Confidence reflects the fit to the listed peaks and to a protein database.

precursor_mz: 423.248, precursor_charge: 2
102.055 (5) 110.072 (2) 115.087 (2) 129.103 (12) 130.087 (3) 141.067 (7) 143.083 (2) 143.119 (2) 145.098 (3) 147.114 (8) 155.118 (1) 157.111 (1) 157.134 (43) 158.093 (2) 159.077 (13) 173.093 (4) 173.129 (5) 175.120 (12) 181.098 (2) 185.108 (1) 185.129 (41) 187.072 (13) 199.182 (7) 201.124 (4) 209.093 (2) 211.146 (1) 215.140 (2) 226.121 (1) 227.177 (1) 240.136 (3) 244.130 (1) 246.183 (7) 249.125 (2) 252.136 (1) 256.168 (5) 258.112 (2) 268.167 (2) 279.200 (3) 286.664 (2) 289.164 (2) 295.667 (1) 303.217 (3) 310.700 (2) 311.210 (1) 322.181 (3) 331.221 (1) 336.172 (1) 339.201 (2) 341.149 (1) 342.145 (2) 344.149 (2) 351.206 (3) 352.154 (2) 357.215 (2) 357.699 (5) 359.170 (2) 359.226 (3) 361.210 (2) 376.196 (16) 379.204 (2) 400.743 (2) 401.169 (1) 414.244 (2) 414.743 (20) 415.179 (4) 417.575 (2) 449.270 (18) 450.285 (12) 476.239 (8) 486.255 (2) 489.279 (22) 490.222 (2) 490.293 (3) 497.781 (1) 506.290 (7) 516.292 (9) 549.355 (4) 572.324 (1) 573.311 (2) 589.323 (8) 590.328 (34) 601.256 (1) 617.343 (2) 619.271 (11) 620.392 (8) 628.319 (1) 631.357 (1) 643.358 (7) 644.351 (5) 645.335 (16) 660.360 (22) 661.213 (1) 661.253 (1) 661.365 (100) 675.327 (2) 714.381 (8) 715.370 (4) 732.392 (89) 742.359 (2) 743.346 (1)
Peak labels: 175.120 y1 | 289.164 y2 | 376.196 y3 | 489.279 y4 | 590.328 y5 | 295.667 y5(2+) | 661.365 y6 | 185.129 b2 | 256.168 b3 | 357.215 b4 | 157.111 y1-18 | 158.093 y1-17 | 359.170 y3-17 | 286.664 y5-18(2+) | 643.358 y6-18 | 322.181 y6-18(2+) | 715.370 y7-17 | 357.699 y7-18(2+) | 339.201 b4-18 | 157.134 a2 | 414.244 prec-18(2+) | 115.087 internal AA-28 | 143.083 internal AA | 145.098 internal AT-28 | 173.093 internal AT | 173.129 internal LS-28 | 201.124 internal LS | 215.140 internal TL | 226.121 internal AAT-18 | 244.130 internal AAT
Assignment: IAATLSNR
How sure: confident, 99%
Modified residues: none
Molecular formula: C35H64N12O12
Cleavages seen: 6 of 7
Measured neutral mass: 844.481 Da
Order taken from the database: I1-A2
Likely interfering peptide: GEAIDDVK, 2+, precursor 423.71. Ions: 147.114 y1 | 187.072 b2 | 246.183 y2 | 258.112 b3 | 361.210 y3 | 476.239 y4 | 589.323 y5 | 660.360 y6

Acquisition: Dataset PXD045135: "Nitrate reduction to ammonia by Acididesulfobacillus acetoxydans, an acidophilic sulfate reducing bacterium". Taxonomy: Acididesulfobacillus acetoxydans. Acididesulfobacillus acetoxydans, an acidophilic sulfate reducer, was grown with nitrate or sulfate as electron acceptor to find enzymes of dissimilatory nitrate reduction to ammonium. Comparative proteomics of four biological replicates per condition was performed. Experimental condition: strain: DSM 29876; material: cells; medium: anoxic basal medium with glycerol and yeast extract; time: mid-exponential phase; treatment: nitrate as electron acceptor (20 mM nitrate). Protein digestion was performed with trypsin. Spectra from Orbitrap Exploris 480, fragmentation method HCD.